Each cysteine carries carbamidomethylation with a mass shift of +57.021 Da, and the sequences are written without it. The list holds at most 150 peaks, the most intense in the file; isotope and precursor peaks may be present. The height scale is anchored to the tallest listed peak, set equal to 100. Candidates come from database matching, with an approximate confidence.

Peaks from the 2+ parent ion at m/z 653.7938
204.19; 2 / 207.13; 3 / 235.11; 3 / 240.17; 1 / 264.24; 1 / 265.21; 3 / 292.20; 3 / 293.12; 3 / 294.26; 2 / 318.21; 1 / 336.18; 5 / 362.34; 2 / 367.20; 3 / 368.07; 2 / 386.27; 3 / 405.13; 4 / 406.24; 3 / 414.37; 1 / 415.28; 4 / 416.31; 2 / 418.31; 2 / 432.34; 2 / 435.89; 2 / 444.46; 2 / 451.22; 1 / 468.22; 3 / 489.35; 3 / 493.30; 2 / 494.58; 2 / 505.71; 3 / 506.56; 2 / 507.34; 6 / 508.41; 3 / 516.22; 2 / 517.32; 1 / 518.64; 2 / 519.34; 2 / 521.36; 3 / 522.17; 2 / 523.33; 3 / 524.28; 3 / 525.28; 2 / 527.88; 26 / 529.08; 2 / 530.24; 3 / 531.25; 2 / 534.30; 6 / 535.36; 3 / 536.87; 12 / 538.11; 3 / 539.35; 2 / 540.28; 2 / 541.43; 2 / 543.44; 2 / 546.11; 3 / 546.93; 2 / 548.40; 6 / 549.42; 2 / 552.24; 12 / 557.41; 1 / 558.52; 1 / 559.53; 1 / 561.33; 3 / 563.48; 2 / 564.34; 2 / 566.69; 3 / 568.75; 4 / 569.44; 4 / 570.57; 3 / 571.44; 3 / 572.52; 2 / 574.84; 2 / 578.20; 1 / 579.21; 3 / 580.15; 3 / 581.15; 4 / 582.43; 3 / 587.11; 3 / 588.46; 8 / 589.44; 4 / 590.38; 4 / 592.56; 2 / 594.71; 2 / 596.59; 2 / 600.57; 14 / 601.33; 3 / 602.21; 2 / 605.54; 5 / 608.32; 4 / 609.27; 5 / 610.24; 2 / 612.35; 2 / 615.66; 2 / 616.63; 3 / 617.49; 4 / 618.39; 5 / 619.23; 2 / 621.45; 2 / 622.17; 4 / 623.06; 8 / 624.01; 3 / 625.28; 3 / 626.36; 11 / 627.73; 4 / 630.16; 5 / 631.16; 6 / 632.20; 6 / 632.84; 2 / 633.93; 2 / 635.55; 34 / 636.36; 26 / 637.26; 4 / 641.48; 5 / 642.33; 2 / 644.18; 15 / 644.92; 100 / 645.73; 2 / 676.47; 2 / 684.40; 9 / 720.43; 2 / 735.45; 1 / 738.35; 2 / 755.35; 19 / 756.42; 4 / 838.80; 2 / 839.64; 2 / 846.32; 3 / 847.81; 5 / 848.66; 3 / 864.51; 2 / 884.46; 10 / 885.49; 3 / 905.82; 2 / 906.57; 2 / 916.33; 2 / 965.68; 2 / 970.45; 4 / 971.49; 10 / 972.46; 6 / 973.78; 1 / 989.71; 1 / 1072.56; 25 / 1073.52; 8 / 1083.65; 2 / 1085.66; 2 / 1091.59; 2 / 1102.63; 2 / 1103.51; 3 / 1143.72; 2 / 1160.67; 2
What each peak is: 367.20 [y3 +YGK], 468.22 [y4 +T], 684.40 [y6 +DT], 755.35 [y7 +A], 884.46 [y8 +E], 971.49 [y9 +S], 1072.56 [y10 +T], 536.87 [y10++], 235.11 [b2 +YA], 336.18 [b3 +T], 552.24 [b5 +SE], 1103.51 [b10], 527.88 [y10-H2O++], 405.13 [b4-H2O], 534.30 [b5-H2O], 207.13 [a2], 644.92 [precursor-H2O++], 535.36 [b5-H2O isotope], 756.42 [y7 isotope], 885.49 [y8 isotope], 972.46 [y9 isotope], 1073.52 [y10 isotope]
Hits:
1. YATSEADTTYGK 99%
Precursor mass error: +0.4 ppm
Bond coverage: 8 of 11
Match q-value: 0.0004
Protein: Small ribosomal subunit protein uS3 (rpsC, P21465)
Location: 183-194
Organism: Bacillus subtilis
Specificity: one end was not made by the enzyme

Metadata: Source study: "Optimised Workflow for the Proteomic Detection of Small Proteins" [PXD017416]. Species sampled: Bacillus subtilis subsp. subtilis str. 168. Sample details: strain: 168 trp+; material: cells (intracellular proteins); extract: Lys-C digest; method: LTQ Orbitrap Elite, CID. MS/MS fragmentation: CID. Low-resolution MS/MS; allow 0.5 m/z on fragment masses.